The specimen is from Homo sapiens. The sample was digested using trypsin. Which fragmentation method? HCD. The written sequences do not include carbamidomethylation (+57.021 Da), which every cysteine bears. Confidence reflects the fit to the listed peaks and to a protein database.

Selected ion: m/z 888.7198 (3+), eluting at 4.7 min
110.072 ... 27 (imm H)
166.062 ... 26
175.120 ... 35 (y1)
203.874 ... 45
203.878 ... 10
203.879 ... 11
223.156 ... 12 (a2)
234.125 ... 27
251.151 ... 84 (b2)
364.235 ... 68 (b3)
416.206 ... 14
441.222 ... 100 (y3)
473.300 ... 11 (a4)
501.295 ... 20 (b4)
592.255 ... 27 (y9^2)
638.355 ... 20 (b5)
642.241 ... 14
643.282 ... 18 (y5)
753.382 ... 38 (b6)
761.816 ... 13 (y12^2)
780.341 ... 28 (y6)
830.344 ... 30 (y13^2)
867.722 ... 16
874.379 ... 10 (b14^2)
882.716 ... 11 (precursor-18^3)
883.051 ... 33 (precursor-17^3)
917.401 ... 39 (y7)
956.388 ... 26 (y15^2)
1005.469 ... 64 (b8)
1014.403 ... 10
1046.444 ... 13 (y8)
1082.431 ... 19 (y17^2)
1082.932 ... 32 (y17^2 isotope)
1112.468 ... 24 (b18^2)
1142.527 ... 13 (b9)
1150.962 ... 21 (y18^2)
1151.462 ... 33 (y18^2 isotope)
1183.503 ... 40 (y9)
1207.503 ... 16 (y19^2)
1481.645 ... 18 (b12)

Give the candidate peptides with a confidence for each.
IHIHHDHDHHSDHEHHSDHER (99%)

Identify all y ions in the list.
y1, y3, y5, y6, y7, y8, y9, y12, y13, y15, y17, y18 and y19.